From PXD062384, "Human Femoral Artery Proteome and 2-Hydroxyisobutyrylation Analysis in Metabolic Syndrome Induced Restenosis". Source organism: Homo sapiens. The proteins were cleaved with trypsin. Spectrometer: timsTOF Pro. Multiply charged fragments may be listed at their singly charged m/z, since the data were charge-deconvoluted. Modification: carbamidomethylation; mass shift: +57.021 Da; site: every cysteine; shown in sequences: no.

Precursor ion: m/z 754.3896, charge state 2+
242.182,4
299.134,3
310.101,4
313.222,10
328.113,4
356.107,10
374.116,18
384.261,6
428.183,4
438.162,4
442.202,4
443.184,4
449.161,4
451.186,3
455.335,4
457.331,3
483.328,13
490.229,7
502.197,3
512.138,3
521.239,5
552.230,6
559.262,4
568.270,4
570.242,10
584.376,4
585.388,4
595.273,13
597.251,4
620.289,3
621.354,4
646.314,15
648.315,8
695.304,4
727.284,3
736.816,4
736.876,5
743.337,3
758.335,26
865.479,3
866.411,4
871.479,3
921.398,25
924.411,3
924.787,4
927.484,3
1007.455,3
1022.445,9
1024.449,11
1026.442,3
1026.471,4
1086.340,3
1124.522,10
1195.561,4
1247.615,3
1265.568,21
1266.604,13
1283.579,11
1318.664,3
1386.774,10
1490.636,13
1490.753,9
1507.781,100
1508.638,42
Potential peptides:
1. KLAAVTYN[Deamidated]GVDNNK - 95%
Chemical formula: C65H106N18O23
Precursor mass error: -2.1 ppm
Matched intensity: 36%
Bond coverage: 8 of 13
Protein's organism: Homo sapiens
Neutral mass: 1506.765 Da
Annotated peaks: 1507.781 precursor, 646.314 y6, 1266.604 y12, 483.328 b5, 1124.522 y10, 313.222 b3, 490.229 y4, 384.261 b4, 455.335 a5, 584.376 b6, 1195.561 y11, 242.182 b2, 924.411 y8, 743.337 y7-18, 1007.455 y9-18, 1247.615 b12